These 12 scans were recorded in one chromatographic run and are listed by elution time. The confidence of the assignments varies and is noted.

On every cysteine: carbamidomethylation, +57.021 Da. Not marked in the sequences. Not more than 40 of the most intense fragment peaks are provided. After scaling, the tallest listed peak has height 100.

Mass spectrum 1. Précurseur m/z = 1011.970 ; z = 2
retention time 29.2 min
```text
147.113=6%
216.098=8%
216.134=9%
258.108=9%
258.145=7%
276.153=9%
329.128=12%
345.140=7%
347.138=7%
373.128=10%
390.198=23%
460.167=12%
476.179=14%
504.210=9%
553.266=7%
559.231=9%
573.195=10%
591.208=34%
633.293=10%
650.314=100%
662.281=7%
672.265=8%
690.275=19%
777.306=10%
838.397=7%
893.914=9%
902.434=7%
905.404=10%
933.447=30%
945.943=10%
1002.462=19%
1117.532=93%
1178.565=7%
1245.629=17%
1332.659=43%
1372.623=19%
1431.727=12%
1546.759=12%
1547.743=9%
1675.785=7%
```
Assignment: MSQEDVSKPSPWPYNEK via the M+1 peak (near certain)
Interpreted peaks: 147.11 = y1+, 216.10 = internal-SQ, 216.13 = internal-SK, 258.11 = internal-QE, 258.15 = y2-H2O+, 276.15 = y2+, 329.13 = b3-H2O+, 345.14 = internal-SQE, 347.14 = b3+, 390.20 = y3+, 460.17 = internal-SQED, 476.18 = b4+, 504.21 = internal-PYNE, 553.27 = y4+, 573.20 = b5-H2O+, 591.21 = b5+, 633.29 = y5-NH3+, 650.31 = y5+, 662.28 = a6+, 672.27 = b6-H2O+, 690.28 = b6+, 777.31 = b7+, 838.40 = y14++, 893.91 = y15-NH3++, 902.43 = y15++, 905.40 = b8+, 933.45 = y7+, 945.94 = y16++, 1002.46 = b9+, 1117.53 = y9+, 1245.63 = y10+, 1332.66 = y11+, 1372.62 = b12+, 1431.73 = y12+, 1546.76 = y13+, 1675.79 = y14+

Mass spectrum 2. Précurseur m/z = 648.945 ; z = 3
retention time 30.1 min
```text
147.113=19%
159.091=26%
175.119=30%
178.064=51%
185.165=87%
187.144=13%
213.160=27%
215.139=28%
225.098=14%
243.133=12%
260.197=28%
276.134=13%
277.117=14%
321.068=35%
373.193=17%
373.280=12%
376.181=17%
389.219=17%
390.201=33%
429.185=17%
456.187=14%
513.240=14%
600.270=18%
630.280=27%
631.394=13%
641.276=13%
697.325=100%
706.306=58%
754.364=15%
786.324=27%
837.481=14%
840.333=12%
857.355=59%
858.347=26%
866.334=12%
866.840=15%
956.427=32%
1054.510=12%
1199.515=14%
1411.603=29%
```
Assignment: VLCCPDGWVCPSHNDK via the M+1 peak (near certain)
Interpreted peaks: 147.11 = y1+, 159.09 = imm. W, 185.17 = a2+, 213.16 = b2+, 225.10 = internal-SH, 321.07 = internal-CC, 373.19 = b3+, 376.18 = y3+, 429.19 = y7++, 456.19 = internal-PDGW, 513.24 = y4+, 600.27 = y5+, 630.28 = b5+, 697.33 = y6+, 706.31 = y12++, 786.32 = y13++, 840.33 = y7-NH3+, 857.36 = y7+, 866.33 = y14++, 866.84 = y14++ isotope, 956.43 = y8+, 1199.52 = y10+, 1411.60 = y12+

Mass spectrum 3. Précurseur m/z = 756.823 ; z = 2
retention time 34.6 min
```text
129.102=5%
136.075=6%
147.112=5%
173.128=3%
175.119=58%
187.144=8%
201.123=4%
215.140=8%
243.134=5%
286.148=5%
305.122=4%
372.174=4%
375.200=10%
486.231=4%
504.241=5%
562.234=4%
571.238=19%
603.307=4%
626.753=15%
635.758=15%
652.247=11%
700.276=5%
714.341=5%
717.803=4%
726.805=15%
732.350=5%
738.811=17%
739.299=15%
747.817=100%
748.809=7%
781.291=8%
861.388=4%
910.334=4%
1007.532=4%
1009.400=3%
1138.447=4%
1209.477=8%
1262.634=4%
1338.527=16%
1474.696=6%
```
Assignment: no reliable match

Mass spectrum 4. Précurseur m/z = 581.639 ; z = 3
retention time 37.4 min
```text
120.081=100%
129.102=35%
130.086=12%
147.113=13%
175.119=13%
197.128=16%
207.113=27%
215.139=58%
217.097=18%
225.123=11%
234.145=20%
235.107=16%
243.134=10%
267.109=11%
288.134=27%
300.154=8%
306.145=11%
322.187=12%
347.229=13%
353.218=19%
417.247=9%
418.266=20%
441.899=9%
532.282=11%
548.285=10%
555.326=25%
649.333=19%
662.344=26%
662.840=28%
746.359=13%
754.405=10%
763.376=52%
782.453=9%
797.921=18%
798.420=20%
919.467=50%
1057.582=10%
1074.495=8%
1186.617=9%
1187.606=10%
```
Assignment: FSALHEFQNLHALSK via the M+1 peak (near certain)
Interpreted peaks: 120.08 = imm. F, 129.10 = y1-H2O+, 130.09 = y1-NH3+, 147.11 = y1+, 207.11 = a2+, 217.10 = b2-H2O+, 234.15 = y2+, 235.11 = b2+, 267.11 = internal-HE, 288.13 = b3-H2O+, 306.15 = b3+, 322.19 = internal-ALH, 347.23 = y3+, 418.27 = y4+, 532.28 = y14+++, 555.33 = y5+, 662.34 = y11++, 662.84 = y11++ isotope, 754.41 = y13++, 782.45 = y7+, 797.92 = y14++, 798.42 = y14++ isotope, 1057.58 = y9+, 1074.50 = b9+, 1186.62 = y10+

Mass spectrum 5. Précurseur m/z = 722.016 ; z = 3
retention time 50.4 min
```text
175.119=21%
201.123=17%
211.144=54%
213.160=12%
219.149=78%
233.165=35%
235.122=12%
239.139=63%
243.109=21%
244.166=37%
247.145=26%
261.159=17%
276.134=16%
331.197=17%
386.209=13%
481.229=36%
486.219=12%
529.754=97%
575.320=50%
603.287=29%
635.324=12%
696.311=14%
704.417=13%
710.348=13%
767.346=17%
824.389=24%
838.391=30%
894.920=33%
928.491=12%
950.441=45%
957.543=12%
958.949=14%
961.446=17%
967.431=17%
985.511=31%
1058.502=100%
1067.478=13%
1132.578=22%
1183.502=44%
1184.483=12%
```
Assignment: VFQNEEFHFGPNAAPFSPK via the M+1 peak (near certain)
Interpreted peaks: 219.15 = a2+, 244.17 = y2+, 247.15 = b2+, 331.20 = y3+, 575.32 = y5+, 635.32 = y12++, 894.92 = y16++, 928.49 = y9+, 950.44 = y17-NH3++, 958.95 = y17++, 985.51 = y10+, 1132.58 = y11+

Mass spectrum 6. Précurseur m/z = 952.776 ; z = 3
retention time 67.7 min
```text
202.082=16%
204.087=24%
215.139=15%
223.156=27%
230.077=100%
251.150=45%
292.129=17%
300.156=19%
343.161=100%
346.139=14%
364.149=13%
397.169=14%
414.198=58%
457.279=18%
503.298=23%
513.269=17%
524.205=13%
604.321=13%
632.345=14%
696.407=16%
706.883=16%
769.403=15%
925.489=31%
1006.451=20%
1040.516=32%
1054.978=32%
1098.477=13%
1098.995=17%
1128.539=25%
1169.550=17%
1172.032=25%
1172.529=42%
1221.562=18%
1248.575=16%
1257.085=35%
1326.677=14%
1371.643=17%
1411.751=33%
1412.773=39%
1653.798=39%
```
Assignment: NDIAVFSPHTTWDAMEN(+0.98)GVHEWLGK via the M+1 peak (very likely)
Interpreted peaks: 202.08 = a2+, 230.08 = b2+, 300.16 = internal-DIA, 343.16 = b3+, 397.17 = b4-NH3+, 414.20 = b4+, 503.30 = y4+, 513.27 = b5+, 632.35 = y5+, 769.40 = y6+, 925.49 = y8+, 1006.45 = y17++, 1040.52 = y9+, 1054.98 = y18++, 1169.55 = y10+, 1172.03 = y20++, 1172.53 = y20++ isotope, 1221.56 = y21++, 1248.58 = y22-NH3++, 1257.09 = y22++, 1371.64 = y12+

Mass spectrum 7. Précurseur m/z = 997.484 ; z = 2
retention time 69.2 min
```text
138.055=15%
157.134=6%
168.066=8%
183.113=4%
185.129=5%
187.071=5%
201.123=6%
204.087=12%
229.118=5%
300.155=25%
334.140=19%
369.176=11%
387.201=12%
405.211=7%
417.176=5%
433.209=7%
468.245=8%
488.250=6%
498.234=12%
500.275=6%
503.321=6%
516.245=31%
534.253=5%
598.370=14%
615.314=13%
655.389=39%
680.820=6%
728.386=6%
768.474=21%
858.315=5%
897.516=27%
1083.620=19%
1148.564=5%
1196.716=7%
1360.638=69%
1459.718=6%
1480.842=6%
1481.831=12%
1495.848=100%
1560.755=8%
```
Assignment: EGFVTVPDTNWEDVGSLK via the M+1 peak (very likely)
Interpreted peaks: 187.07 = b2+, 334.14 = b3+, 405.21 = a4+, 433.21 = b4+, 503.32 = y5+, 516.25 = b5-H2O+, 534.25 = b5+, 615.31 = b6-H2O+, 680.82 = y12++, 1148.56 = y10+, 1360.64 = y12+, 1459.72 = y13+, 1560.76 = y14+

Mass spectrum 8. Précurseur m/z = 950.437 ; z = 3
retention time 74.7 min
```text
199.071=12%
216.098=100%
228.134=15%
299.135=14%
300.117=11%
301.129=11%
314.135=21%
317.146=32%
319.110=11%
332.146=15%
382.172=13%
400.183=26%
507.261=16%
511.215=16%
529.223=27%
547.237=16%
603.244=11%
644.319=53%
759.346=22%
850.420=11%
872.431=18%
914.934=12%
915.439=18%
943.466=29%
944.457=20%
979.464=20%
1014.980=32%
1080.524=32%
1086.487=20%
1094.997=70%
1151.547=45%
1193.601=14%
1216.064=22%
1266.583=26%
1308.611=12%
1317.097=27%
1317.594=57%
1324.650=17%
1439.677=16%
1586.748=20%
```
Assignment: SQTTEICAEELFDMLHAIDHCVTK via the M+1 peak (near certain)
Interpreted peaks: 199.07 = b2-NH3+, 216.10 = b2+, 299.14 = b3-H2O+, 300.12 = b3-NH3+, 314.14 = internal-TTE-H2O, 317.15 = b3+, 332.15 = internal-TTE, 400.18 = b4-H2O+, 507.26 = y4+, 529.22 = b5-H2O+, 547.24 = b5+, 644.32 = y5+, 759.35 = y6+, 850.42 = y14++, 872.43 = y7+, 914.93 = y15++, 915.44 = y15++ isotope, 943.47 = y8+, 979.46 = y16++, 1014.98 = y17++, 1080.52 = y9+, 1086.49 = y18-NH3++, 1095.00 = y18++, 1151.55 = y19++, 1193.60 = y10+, 1216.06 = y20++, 1266.58 = y21++, 1317.10 = y22++, 1317.59 = y22++ isotope, 1324.65 = y11+, 1439.68 = y12+, 1586.75 = y13+

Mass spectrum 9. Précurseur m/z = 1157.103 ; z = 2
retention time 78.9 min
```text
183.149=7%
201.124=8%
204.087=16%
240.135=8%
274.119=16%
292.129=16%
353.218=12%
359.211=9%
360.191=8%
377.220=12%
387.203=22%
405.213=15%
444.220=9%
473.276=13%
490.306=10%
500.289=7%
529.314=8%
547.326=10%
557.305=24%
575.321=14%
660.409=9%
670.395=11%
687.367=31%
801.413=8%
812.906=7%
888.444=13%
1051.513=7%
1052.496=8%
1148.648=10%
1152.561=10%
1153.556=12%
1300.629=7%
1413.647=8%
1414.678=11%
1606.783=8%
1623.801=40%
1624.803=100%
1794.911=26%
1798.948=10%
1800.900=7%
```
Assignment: FGSIIGLPINFTYSNPNTIDK via the M+2 peak (very likely) or FGSIIGLPIN(+0.98)FTYSNPNTIDK via the M+1 peak (long shot)
The 1 Da shift has two readings: isotope or deamidation.
Interpreted peaks, assuming the first: 201.12 = internal-SI, 274.12 = b3-H2O+, 292.13 = b3+, 377.22 = a4+, 387.20 = b4-H2O+, 405.21 = b4+, 500.29 = b5-H2O+, 547.33 = a6+, 557.31 = b6-H2O+, 575.32 = b6+, 670.40 = b7-H2O+, 687.37 = y6+, 801.41 = y7+, 888.44 = y8+, 1051.51 = y9+, 1152.56 = y10+, 1153.56 = y10+ isotope, 1413.65 = y12+, 1606.78 = y14-NH3+, 1623.80 = y14+, 1624.80 = y14+ isotope

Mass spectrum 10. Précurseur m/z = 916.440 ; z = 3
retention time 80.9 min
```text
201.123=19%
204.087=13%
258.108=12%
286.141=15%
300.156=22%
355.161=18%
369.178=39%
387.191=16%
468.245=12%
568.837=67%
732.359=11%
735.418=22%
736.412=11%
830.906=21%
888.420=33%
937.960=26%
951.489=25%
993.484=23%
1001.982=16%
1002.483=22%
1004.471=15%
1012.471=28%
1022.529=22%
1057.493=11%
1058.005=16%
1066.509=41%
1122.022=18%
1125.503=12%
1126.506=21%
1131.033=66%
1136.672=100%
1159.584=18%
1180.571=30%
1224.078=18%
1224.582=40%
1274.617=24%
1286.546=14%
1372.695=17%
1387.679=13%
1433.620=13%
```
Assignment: ADLSVEEQVDCLIDHATDYNLLGR via the M+1 peak (near certain)
Interpreted peaks: 201.12 = internal-LS, 258.11 = internal-EQ, 300.16 = b3+, 369.18 = b4-H2O+, 387.19 = b4+, 468.25 = b5-H2O+, 735.42 = y6+, 830.91 = y14++, 888.42 = y15++, 937.96 = y16++, 951.49 = y8+, 993.48 = y17-NH3++, 1001.98 = y17++, 1002.48 = y17++ isotope, 1022.53 = y9+, 1057.49 = y18-H2O++, 1058.01 = y18-NH3++, 1066.51 = y18++, 1122.02 = y19-H2O++, 1131.03 = y19++, 1159.58 = y10+, 1180.57 = y20++, 1224.08 = y21++, 1224.58 = y21++ isotope, 1274.62 = y11+, 1387.68 = y12+

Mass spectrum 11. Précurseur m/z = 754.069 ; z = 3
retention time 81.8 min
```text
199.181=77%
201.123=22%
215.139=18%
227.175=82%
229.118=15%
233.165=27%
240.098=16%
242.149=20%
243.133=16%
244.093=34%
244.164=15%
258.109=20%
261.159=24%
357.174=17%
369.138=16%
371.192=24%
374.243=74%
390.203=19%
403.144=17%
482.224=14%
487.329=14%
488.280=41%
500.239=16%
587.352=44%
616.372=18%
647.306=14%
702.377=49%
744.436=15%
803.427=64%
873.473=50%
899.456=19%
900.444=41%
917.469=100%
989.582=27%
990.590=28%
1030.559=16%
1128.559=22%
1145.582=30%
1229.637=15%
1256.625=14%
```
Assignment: LLFLEQELQDLNTDVNNLK via the M+1 peak (near certain)
Interpreted peaks: 199.18 = a2+, 201.12 = internal-DL-CO, 215.14 = internal-LE-CO, 227.18 = b2+, 229.12 = internal-DL, 233.17 = internal-LF-CO, 240.10 = internal-EQ-H2O, 242.15 = internal-LQ, 243.13 = internal-LE, 244.09 = internal-QD, 258.11 = internal-EQ, 261.16 = internal-LF, 371.19 = internal-LEQ, 374.24 = b3+, 390.20 = internal-FLE, 487.33 = b4+, 488.28 = y4+, 500.24 = internal-LEQE, 587.35 = y5+, 616.37 = b5+, 702.38 = y6+, 744.44 = b6+, 803.43 = y7+, 873.47 = b7+, 899.46 = y8-H2O+, 900.44 = y8-NH3+, 917.47 = y8+, 1030.56 = y9+, 1128.56 = y10-NH3+, 1145.58 = y10+, 1229.64 = b10+, 1256.63 = y11-NH3+

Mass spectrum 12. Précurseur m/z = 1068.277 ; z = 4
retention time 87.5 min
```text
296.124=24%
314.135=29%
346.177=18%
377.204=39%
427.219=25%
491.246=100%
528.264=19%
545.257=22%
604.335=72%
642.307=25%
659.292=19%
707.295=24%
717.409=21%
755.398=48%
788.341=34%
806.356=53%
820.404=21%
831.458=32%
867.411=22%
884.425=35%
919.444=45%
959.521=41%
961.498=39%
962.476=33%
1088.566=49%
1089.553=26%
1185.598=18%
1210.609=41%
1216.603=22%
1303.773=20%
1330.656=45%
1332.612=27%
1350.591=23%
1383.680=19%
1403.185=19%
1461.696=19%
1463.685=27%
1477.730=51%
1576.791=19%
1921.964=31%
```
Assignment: VIDDDTFITNSELPSELTNIEPTFVFNQEQNIINTEK via the M+2 peak (very likely)
Interpreted peaks: 296.12 = internal-PSE-H2O, 314.14 = internal-PSE, 346.18 = internal-PTF, 377.20 = y3+, 427.22 = internal-SELP, 491.25 = y4+, 528.26 = internal-PSELT, 604.34 = y5+, 642.31 = internal-PSELTN, 659.29 = b6+, 717.41 = y6+, 788.34 = b7-H2O+, 806.36 = b7+, 831.46 = y7+, 919.44 = b8+, 959.52 = y8+, 961.50 = y16++, 1088.57 = y9+, 1216.60 = y10+, 1330.66 = y11+, 1332.61 = b12-H2O+, 1350.59 = b12+, 1403.19 = y24++, 1463.69 = b13+, 1477.73 = y12+, 1576.79 = y13+, 1921.96 = y16+

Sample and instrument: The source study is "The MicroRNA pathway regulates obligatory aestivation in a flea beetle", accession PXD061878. The sample originates from Psylliodes chrysocephalus. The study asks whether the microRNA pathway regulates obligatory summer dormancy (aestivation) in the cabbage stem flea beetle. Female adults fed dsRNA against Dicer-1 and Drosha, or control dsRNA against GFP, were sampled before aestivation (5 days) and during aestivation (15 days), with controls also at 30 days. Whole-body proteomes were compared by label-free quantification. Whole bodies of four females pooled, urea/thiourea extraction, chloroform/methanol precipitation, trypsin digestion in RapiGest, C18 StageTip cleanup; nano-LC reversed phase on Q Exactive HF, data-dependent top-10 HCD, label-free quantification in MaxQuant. Recorded for this sample: material: whole body, adult females (pool of 4). The digesting enzyme was trypsin. The spectra were recorded with HCD fragmentation.